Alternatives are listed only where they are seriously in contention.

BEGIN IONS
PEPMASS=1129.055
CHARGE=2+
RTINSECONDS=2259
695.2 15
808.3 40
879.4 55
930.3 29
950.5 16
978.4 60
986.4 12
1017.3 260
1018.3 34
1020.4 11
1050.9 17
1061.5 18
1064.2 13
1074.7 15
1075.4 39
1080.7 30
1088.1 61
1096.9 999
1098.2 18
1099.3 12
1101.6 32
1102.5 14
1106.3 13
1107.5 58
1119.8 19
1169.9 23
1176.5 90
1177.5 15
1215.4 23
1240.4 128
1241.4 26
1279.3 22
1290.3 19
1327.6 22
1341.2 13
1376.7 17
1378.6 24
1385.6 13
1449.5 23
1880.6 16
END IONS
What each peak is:
930.3 y7
1017.3 y8
1279.3 y10
1378.6 y11
1449.5 y12
695.2 b4
808.3 b5
879.4 b6
978.4 b7
1240.4 b9
1327.6 b10
1107.5 b8-18
1018.3 y8 iso1
1241.4 b9 iso1
Proposed sequence: (+229.16)-FFGNLAVM(+15.99)DSPQQIC(+57.02)ER
Conf.: probable, 90%
Mods: a TMT 6/10/11-plex tag on the N-terminus, oxidation on M8 and carbamidomethylation on C15
Monoisotopic mass: 2256.0870 Da
Measured neutral mass: 2256.095 Da

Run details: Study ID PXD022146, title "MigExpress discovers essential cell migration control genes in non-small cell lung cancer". Origin (species): Homo sapiens. Experimental condition: material: cultured cells (cell lysate); medium: RPMI with 10% FBS. The digesting enzyme was trypsin. Fragmentation by CID; spectra measured on Orbitrap Fusion Lumos. MS2 resolution: low (0.5 m/z tolerance).